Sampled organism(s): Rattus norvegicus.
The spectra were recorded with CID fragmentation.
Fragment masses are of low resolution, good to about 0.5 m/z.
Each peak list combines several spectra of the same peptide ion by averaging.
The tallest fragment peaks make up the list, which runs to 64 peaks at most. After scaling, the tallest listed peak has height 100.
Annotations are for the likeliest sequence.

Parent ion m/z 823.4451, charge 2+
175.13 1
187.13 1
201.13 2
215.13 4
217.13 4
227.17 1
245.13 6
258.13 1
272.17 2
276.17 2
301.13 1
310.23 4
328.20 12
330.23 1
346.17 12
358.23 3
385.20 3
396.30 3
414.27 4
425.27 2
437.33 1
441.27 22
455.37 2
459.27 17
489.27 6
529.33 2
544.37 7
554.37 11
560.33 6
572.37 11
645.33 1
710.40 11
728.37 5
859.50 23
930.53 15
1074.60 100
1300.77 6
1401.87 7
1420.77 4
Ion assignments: 276.17 y2, 489.27 y5, 560.33 y6, 859.50 y9, 930.53 y10, 1074.60 y12, 1300.77 y14, 1401.87 y15, 245.13 b2, 346.17 b3, 459.27 b4, 572.37 b5, 258.13 y2-18, 330.23 y3-17, 227.17 b2-18, 328.20 b3-18, 441.27 b4-18, 554.37 b5-18, 217.13 a2, 544.37 a5
Proposed peptide: MLTLLGSAADIAAAAEK - almost certain
Monoisotopic mass: 1644.8757 Da; Intensity explained: 83%; Bond coverage: 9 of 16; Residues the ladder does not order: M1-L2, G6-S7, A9-I11, E16-K17